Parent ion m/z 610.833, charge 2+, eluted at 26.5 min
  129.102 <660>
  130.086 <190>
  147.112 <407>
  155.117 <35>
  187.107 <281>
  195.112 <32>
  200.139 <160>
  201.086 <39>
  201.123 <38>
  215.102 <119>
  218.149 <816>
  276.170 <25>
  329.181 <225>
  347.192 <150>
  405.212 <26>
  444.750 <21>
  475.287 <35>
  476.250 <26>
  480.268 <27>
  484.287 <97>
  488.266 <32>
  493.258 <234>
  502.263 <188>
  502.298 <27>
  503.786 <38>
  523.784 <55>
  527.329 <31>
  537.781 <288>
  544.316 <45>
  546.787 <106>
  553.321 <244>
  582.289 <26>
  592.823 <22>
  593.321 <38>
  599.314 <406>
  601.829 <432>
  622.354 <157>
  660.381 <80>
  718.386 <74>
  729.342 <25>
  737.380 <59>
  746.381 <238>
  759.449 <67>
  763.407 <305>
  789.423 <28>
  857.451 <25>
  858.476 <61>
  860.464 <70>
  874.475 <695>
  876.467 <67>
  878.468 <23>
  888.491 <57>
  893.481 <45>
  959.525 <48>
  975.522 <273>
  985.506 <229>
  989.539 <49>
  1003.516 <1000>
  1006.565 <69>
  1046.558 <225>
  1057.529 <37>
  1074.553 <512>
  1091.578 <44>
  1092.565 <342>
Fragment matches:
1003.516 b8
218.149 y2
874.475 b7
129.102 y1-18
1074.553 b9
601.829 parent-18^2
147.112 y1
599.314 b5
537.781 b9^2
187.107 a2
975.522 a8
553.321 y9^2
746.381 b6
493.258 b8-18^2
985.506 b8-18
1046.558 a9
329.181 y3-18
130.086 y1-17
502.263 b8^2
200.139 y2-18
622.354 y5
347.192 y3
215.102 b2
484.287 b4
718.386 a6
1006.565 y8
737.380 y6
989.539 y8-17
544.316 y9-18^2
893.481 y7
201.086 internal EA
503.786 y8^2
201.123 y2-17
1057.529 b9-17
475.287 y4
476.250 internal FKEA
405.212 internal FKE
582.289 b5-17
276.170 internal FK
857.451 b7-17
What it could be:
1) DVLRDFKEAK (99%)
Modified residues: none | Formula: C54H89N15O17 | Monoisotopic mass: 1219.6561 Da | Intensity explained: 84% | From protein: RagB/SusD domain protein (Fjoh_0404, A5FMX2) | Organism: Flavobacterium johnsoniae | Order not fixed by the main ion series: none

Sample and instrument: Taxon: Flavobacterium johnsoniae UW101. Proteolysis was carried out with trypsin. Mass spectrometer: Orbitrap Fusion Lumos.